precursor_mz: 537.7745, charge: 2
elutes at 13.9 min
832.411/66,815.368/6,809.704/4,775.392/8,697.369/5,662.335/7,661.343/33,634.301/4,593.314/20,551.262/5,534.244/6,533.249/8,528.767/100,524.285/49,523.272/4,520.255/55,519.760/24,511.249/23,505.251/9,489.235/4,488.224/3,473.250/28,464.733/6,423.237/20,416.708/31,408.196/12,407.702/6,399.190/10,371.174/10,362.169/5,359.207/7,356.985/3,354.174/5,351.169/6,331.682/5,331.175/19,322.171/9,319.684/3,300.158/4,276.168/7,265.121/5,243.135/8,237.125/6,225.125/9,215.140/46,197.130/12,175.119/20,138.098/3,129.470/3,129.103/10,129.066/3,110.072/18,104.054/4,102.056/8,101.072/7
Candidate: ELGNHTFTR - 0.99
Mods: none; Calculated mass: 1073.5254 Da; Protein match: Histidinol-phosphate aminotransferase (hisC, A0A1M6IUU5); Protein positions: 52-60; Neutral mass: 1073.534 Da; Order not fixed by the main ion series: none
Annotated peaks: parent-H2O²⁺ (528.767); y(7) (832.411); y(4) (524.285); a(2) (215.140); y(5) (661.343); y(7)²⁺ (416.708); y(8)²⁺ (473.250); y(1) (175.119); y(3) (423.237); y(5)²⁺ (331.175); immonium H (110.072); y(7)-NH3²⁺ (408.196); y(5)-H2O²⁺ (322.171); b(2)-H2O (225.125); y(6) (775.392); b(5)-H2O (533.249); b(2) (243.135); a(1) (102.056); y(2) (276.168); y(7)-H2O²⁺ (407.702); y(8)-NH3²⁺ (464.733); b(5) (551.262); b(6)-H2O (634.301); b(3) (300.158)

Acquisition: Species of origin: Desulfofundulus sp. TPOSR. Sample details: strain: TPOSR (DSM 110707); genome: GCF_011393055.1; material: cells; treatment: lactate (20 mM) as electron donor; time: mid-exponential phase. The proteins had been digested by trypsin. Recorded with HCD fragmentation (instrument: Orbitrap Exploris 480).